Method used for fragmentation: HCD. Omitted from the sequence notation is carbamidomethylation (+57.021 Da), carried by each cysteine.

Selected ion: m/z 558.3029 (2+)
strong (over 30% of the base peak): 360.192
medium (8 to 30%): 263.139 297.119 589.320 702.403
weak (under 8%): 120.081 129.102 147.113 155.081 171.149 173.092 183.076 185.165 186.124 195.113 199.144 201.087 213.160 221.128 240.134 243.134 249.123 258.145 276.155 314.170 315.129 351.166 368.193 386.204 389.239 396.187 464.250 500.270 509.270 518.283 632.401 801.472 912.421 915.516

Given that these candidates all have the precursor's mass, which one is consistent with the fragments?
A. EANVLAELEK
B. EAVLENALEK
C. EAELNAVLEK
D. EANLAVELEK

Best fit: A
Matched ions (b and y): 10 for A, 5 for B, 5 for C and 8 for D.

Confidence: 99%
What each peak is: y1-H2O (129.102), y1 (147.113), a2 (173.092), b2-H2O (183.076), b2 (201.087), y2-H2O (258.145), y2 (276.155), b3-H2O (297.119), internal LAE (314.170), b3 (315.129), y3 (389.239), b4-H2O (396.187), y4-H2O (500.270), b5-H2O (509.270), y4 (518.283), y5 (589.320), y6 (702.403), y7 (801.472), y8 (915.516)